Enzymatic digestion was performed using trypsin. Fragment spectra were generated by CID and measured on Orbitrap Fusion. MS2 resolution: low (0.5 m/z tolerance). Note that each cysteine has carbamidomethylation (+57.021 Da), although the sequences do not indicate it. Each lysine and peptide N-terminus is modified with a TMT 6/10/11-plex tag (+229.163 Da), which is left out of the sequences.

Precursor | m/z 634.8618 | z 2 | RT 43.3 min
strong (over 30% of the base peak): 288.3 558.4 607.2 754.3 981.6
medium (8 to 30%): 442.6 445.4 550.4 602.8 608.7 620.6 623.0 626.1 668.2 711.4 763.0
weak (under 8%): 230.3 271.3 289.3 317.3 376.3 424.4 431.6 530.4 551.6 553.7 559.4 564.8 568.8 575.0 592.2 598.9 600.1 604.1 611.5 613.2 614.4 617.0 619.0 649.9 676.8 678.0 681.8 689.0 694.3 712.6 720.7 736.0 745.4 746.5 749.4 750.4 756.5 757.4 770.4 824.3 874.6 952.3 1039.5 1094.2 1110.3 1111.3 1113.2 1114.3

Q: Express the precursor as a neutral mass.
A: The m/z less the proton mass (1.00728), all multiplied by 2, is 1267.709 Da.

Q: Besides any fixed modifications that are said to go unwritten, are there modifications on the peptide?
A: Nope.

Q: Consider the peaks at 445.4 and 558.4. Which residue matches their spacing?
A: Subtraction gives 113.0, which matches the residue mass of leucine or isoleucine (L/I) (113.1).

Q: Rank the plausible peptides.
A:
- SQLPGPGDLR | very high

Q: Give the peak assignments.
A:
y2-NH3+	271.3
y2+	288.3
b1+	317.3
b2+	445.4
a3+	530.4
b3+	558.4
b3+ 13C	559.4
precursor-H2O++	626.1
y7+	711.4
b8+	981.6